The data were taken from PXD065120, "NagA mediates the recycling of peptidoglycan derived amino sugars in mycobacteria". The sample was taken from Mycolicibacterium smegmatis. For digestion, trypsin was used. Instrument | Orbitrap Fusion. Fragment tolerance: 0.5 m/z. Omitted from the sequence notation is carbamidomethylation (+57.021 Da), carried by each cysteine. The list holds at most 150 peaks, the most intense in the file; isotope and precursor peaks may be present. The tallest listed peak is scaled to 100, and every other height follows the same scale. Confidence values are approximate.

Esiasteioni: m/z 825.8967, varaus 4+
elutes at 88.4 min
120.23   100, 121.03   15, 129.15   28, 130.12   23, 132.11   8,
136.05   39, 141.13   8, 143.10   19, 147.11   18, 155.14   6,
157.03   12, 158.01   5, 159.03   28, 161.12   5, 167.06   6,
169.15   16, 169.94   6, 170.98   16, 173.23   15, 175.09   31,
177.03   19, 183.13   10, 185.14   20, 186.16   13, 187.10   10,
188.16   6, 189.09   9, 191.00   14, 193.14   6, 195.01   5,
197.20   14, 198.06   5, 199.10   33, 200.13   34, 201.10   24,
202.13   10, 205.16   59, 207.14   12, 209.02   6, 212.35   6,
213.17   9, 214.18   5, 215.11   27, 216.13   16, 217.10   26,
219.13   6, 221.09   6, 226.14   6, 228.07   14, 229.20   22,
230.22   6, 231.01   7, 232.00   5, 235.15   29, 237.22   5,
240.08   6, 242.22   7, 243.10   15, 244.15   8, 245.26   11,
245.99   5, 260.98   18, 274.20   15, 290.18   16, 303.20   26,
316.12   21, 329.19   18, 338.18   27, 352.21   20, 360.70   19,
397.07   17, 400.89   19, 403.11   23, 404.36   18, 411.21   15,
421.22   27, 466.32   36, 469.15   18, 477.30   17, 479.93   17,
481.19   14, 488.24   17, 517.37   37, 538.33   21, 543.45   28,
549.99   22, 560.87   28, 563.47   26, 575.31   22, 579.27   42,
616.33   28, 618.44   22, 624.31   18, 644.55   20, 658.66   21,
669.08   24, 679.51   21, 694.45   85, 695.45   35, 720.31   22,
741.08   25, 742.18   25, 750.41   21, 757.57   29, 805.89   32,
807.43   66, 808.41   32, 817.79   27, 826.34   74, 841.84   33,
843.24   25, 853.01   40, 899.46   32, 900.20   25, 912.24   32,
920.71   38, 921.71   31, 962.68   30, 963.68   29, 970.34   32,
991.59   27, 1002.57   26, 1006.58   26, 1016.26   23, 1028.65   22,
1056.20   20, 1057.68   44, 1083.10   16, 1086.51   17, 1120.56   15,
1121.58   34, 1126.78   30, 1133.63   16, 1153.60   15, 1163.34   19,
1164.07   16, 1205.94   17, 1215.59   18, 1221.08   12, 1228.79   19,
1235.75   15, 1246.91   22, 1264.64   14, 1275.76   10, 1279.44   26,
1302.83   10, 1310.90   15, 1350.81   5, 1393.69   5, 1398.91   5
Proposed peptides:
* FGFSEIM(+15.99)M(+15.99)GTLEKDTTSGTDEALLDIYRK [secure]
Molecular formula: C143H226N34O51S2
Backbone bonds with an ion: 18 of 28
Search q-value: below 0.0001
Protein match: DNA-directed RNA polymerase subunit beta (rpoB, P60281)
Protein's organism: Mycolicibacterium smegmatis
Measured neutral mass: 3299.558 Da
Matched peaks:
120.23  F immonium
129.15  y1-H2O+
136.05  Y immonium
147.11  y1+
205.16  b2+
303.20  y2+
352.21  b3+
421.22  b4-H2O+
466.32  y3+
579.27  y4+
694.45  y5+
695.45  y5+ iso1
807.43  y6+
808.41  y6+ iso1
841.84  y15++
899.46  y16++
912.24  y24+++
920.71  y7+
991.59  y8+
1120.56  y9+
1133.63  b10+
1235.75  y10+
1310.90  y23++
1393.69  y12+